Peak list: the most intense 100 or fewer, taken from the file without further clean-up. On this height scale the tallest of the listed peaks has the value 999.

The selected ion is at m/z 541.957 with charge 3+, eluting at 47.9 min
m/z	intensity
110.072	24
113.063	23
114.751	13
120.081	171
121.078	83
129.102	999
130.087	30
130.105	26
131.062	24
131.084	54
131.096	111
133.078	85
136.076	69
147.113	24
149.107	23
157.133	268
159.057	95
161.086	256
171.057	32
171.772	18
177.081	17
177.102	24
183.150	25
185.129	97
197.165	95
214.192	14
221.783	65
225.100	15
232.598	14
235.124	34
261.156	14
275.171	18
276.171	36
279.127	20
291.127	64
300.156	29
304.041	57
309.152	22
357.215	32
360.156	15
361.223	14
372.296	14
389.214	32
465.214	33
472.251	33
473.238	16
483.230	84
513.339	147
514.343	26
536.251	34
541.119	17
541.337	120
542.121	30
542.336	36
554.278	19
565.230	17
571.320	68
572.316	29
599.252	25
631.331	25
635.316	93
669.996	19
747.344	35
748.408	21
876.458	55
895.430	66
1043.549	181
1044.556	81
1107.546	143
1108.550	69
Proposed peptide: LAGFKPDFIVM[+15.9949]NGAK (prob. 0.99)
Modified residues: oxidation on M11
Explained intensity: 53%
Bond coverage: 8 of 14
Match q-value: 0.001
Species: Escherichia coli
Precursor neutral mass: 1622.849 Da
Cleavage: one end was not made by the enzyme
Order not fixed by the main ion series: L1-A2, G3-F4, P6-F8, M11-N12, G13-A14
Marked peaks:
- 129.102: y1-H2O
- 157.133: a2
- 1043.549: y10-CH4SO
- 120.081: F immonium
- 1107.546: y10
- 185.129: b2
- 635.316: y6
- 1044.556: y10-CH4SO 13C
- 1108.550: y10 13C
- 571.320: y6-CH4SO
- 876.458: b8
- 536.251: y5
- 472.251: y5-CH4SO
- 389.214: b4
- 130.087: y1-NH3
- 130.105: y1-H2O 13C
- 147.113: y1
- 748.408: y7
- 554.278: y10++
- 275.171: y3
- 473.238: internal PDFI
- 360.156: internal PDF
- 361.223: a4

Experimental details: The sample was sourced from Escherichia coli. E. coli BL21 grown in unlabeled or 15N M9, cells mixed 1:1; periplasmic proteins released by osmotic shock with NEM, TCA precipitated, trypsin digested, fractionated; nano LC-MS/MS on Q Exactive HF. Sample conditions: material: periplasmic proteins; medium: M9 medium; mixed: unlabeled and 15N-labeled cells; fraction: 7. enzyme=trypsin. Peptides were fragmented with HCD.